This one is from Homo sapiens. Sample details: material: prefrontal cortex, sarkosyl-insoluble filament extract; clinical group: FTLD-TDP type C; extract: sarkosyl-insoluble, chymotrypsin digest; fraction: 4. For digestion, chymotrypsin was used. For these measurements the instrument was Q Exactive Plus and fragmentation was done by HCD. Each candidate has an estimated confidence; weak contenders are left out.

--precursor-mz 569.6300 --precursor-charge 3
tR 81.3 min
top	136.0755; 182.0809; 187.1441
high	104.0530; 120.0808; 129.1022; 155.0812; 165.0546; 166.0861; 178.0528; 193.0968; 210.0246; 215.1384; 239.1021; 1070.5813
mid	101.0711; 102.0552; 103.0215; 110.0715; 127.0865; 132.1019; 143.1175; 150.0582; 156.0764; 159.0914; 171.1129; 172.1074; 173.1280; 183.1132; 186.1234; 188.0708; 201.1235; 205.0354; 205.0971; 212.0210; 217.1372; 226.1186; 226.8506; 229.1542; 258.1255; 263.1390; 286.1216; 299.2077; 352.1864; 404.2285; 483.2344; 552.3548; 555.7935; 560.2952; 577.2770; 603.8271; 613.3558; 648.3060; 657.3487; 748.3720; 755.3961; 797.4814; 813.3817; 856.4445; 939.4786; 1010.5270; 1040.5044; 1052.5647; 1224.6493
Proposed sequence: TLAGAKAALDGTPGMIGY
Confidence: good
Theoretical neutral mass: 1705.8709 Da; Explained intensity: 38%; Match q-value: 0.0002; Precursor neutral mass: 1705.868 Da; Order taken from the database: T1-L2, A3-L9, D10-T12, P13-G14
Fragment assignments:
y1 +Y: 182.0809
y2 +G: 239.1021
y3 +I: 352.1864
b2 +TL: 215.1384
b9: 797.4814
b12 +DGT: 1070.5813
b14 +PG: 1224.6493
b12-H2O: 1052.5647
b14-H2O++: 603.8271
a2: 187.1441
int(PGM): 286.1216
Imm-M: 104.0530
Imm-Y: 136.0755